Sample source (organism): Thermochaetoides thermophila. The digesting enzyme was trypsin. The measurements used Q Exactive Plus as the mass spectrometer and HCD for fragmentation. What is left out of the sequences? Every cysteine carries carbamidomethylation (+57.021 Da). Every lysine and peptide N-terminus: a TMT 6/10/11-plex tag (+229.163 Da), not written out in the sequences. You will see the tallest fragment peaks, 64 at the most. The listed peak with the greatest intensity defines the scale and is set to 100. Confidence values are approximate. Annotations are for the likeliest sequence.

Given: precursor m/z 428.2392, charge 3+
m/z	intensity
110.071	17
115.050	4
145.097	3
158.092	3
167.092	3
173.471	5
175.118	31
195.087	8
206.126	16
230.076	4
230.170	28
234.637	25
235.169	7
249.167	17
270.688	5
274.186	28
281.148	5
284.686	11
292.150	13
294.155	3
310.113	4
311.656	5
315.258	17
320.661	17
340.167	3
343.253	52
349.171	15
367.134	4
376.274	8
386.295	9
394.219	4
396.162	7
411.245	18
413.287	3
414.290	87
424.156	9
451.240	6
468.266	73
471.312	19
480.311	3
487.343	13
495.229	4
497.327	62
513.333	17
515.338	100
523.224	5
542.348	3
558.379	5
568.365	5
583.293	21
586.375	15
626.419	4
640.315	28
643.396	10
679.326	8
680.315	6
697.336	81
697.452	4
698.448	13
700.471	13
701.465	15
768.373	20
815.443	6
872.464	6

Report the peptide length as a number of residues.
11 residues long.

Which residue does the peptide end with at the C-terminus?
Arginine, R.

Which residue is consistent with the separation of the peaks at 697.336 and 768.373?
A difference of 71.037 is observed; it matches alanine (A), residue mass 71.037.

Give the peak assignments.
mz,ion
175.118,y1
274.186,y2
411.245,y3
206.126,y3++
468.266,y4
234.637,y4++
583.293,y5
292.150,y5++
640.315,y6
320.661,y6++
697.336,y7
349.171,y7++
768.373,y8
343.253,b1
414.290,b2
515.338,b3
586.375,b4
643.396,b5
815.443,b7
872.464,b8
158.092,y1-NH3
394.219,y3-NH3
451.240,y4-NH3
311.656,y6-H2O++
679.326,y7-H2O
680.315,y7-NH3
340.167,y7-H2O++
497.327,b3-H2O
568.365,b4-H2O
315.258,a1
386.295,a2
487.343,a3
558.379,a4
115.050,int GG
167.092,int GH-CO
195.087,int GH
230.076,int GGD
294.155,int GHV
310.113,int DGH
367.134,int GDGH
110.071,Imm-H
230.170,whole tag

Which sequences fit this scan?
LATAGGDGHVR [firm]

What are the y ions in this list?
y1, y2, y3, y4, y5, y6, y7 and y8.

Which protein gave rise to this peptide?
Protein HIR (CTHT_0040880, G0SA37, Chaetomium thermophilum), residues 32 to 42.

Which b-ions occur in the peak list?
b1, b2, b3, b4, b5, b7 and b8.